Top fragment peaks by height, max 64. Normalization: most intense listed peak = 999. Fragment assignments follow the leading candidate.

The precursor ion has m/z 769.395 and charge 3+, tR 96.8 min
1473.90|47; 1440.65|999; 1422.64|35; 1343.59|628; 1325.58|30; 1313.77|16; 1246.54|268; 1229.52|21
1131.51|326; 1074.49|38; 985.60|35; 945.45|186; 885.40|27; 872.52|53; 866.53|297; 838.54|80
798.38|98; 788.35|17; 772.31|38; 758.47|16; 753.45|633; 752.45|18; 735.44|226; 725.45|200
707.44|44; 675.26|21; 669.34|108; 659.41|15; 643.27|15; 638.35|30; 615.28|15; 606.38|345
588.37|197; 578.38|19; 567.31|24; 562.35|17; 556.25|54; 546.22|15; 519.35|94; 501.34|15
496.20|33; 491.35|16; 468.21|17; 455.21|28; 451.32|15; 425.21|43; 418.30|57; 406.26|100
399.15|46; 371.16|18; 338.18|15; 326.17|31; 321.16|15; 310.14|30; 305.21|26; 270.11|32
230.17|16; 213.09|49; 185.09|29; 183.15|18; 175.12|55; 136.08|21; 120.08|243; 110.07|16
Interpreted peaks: {"175.12": "y1", "338.18": "y2", "425.21": "y3", "556.25": "y4", "669.34": "y5", "798.38": "y6", "945.45": "y7", "1074.49": "y8", "1131.51": "y9", "1246.54": "y10", "1343.59": "y11", "1440.65": "y12", "406.26": "b1", "519.35": "b2", "606.38": "b3", "753.45": "b4", "866.53": "b5", "321.16": "y2-17", "326.17": "y5-18(2+)", "1229.52": "y10-17", "1325.58": "y11-18", "1422.64": "y12-18", "501.34": "b2-18", "588.37": "b3-18", "735.44": "b4-18", "491.35": "a2", "578.38": "a3", "725.45": "a4", "838.54": "a5", "185.09": "int. PD-28", "213.09": "int. PD", "270.11": "int. PDG", "310.14": "int. PPD", "399.15": "int. PDGE", "496.20": "int. PPDGE", "546.22": "int. PDGEF", "643.27": "int. PPDGEF", "675.26": "int. PDGEFE", "120.08": "immonium F", "136.08": "immonium Y", "305.21": "cleaved tag"}
Best candidate: [TMTpro]-TISFIPPDGEFELMSYR (prob. 99%)
Mods: a TMTpro tag on the N-terminus
Chemical formula: C100[13C]7H161N21[15N]2O31S
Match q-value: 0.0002
Protein match: AP-1 complex subunit mu-1 (Ap1m1, Q32Q06)
Protein positions: 252-268
Residues whose order the peaks leave open: none

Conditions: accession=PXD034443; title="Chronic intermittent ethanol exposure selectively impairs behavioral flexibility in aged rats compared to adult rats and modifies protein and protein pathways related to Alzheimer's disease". The specimen is from Rattus norvegicus. Protein cleavage by trypsin. Instrument = Q Exactive HF.